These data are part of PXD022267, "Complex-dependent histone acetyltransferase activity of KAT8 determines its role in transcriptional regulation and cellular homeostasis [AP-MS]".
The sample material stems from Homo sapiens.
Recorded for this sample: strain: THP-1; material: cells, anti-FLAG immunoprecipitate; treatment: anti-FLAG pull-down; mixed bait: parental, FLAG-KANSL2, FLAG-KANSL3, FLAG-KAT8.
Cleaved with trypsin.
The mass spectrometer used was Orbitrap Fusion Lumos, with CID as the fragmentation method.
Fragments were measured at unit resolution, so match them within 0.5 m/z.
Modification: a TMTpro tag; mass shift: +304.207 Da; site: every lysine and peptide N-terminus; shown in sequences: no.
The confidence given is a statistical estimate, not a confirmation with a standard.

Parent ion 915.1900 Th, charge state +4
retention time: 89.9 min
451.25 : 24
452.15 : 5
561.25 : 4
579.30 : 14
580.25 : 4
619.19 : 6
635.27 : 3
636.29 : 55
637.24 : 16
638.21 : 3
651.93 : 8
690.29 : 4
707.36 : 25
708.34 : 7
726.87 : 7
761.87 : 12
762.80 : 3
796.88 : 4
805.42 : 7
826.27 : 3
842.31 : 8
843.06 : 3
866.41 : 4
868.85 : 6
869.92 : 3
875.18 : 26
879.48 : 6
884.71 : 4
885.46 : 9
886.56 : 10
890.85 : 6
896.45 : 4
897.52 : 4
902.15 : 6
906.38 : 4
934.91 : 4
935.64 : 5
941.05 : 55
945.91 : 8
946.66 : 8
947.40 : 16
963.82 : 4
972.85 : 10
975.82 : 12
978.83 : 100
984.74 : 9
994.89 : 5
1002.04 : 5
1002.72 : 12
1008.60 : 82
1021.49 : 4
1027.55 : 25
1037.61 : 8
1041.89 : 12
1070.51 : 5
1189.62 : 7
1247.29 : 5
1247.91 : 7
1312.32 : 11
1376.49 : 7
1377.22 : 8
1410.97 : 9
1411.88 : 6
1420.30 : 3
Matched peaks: [(451.25, "y1"), (452.15, "y1 iso1"), (579.30, "y2"), (580.25, "y2 iso1"), (635.27, "b3"), (636.29, "y3"), (637.24, "y3 iso1"), (707.36, "y4"), (708.34, "y4 iso1"), (761.87, "b12 2+"), (805.42, "b5"), (947.40, "y15-H3PO4 2+"), (1008.60, "y26 3+"), (1041.89, "b18 2+"), (1189.62, "b9-H2O"), (1410.97, "b24-H2O 2+ or b24-NH3 2+")]
Candidate: DSQGLLDSSLMASGTASRSEDEES(ph)LAGQK
Chance of being right: 0.30
Runners-up: DSQGLLDSSLMASGTASRS(ph)EDEESLAGQK (prob. 0.25); DSQGLLDSSLMASGTAS(ph)RSEDEESLAGQK (prob. 0.15)
The peaks do not settle the modification site.